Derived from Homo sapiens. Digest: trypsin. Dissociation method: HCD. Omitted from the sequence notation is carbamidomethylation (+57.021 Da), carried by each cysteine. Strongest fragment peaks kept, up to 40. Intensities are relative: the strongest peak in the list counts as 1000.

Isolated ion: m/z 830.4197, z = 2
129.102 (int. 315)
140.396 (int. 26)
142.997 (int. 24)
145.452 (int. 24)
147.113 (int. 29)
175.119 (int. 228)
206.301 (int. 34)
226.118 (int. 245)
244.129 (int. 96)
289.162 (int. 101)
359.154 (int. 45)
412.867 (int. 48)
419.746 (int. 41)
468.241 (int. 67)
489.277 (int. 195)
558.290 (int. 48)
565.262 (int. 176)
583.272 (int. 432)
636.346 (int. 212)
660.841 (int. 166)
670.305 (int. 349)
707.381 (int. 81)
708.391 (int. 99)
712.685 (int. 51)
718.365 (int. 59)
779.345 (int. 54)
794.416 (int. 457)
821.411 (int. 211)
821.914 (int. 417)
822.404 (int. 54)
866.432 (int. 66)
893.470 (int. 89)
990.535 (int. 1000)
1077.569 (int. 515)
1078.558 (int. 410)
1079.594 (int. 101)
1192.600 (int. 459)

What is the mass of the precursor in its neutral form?
Using (m/z − 1.00728) × 2, the mass is 1658.825 Da.

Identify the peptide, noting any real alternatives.
(pyro)-QLDKDSPVSAFTVNR - 99%

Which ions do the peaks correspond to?
990.535: y9, 1077.569: y10, 1192.600: y11, 794.416: y7, 583.272: b5, 821.914: parent-NH3++, 670.305: b6, 175.119: y1, 636.346: y5, 821.411: parent-H2O++, 489.277: y4, 565.262: b5-H2O, 660.841: y12++, 289.162: y2, 244.129: int(DK), 707.381: y6, 468.241: b4, 866.432: b8, 718.365: y13++, 359.154: int(DKD)

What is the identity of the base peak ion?
m/z 990.535 is due to y9, that is, the last 9 residues (PVSAFTVNR), charge 1+.

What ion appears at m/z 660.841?
m/z 660.841: y12++, the last 12 residues (KDSPVSAFTVNR), charge 2+.

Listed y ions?
y1, y2, y4, y5, y6, y7, y9, y10, y11, y12 and y13.

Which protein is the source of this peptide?
Laminin subunit alpha-1 (LAMA1, P25391), residues 2870 to 2884.